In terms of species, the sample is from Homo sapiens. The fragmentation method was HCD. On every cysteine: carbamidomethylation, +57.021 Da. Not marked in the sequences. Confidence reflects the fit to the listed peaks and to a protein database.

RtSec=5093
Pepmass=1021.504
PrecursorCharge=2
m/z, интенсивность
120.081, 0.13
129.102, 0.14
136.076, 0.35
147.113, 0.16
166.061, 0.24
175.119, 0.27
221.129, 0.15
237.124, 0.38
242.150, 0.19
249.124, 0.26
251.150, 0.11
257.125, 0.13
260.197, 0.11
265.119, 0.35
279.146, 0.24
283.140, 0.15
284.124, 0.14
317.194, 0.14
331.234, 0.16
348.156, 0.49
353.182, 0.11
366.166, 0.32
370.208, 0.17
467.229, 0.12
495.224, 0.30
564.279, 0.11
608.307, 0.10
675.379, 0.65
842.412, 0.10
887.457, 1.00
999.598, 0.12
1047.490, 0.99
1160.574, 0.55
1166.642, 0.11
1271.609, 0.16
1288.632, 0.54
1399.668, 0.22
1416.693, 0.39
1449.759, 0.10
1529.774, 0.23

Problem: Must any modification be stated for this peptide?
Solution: The answer is no.

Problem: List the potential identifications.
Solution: TYTFLQQLCPDSGTIAAR (99%)

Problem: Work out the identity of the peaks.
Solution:
120.08,imm F
136.08,imm Y
175.12,y1+
221.13,int(TF-CO)
237.12,a2+
242.15,int(LQ)
249.12,int(TF)
257.13,int(QQ)
265.12,b2+
317.19,y3+
348.16,b3-H2O+
366.17,b3+
370.21,int(LQQ)
495.22,b4-H2O+
608.31,b5-H2O+
675.38,y7+
887.46,y9+
1047.49,y10+
1160.57,y11+
1271.61,y12-NH3+
1288.63,y12+
1399.67,y13-NH3+
1416.69,y13+
1529.77,y14+

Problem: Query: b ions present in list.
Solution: b2 and b3.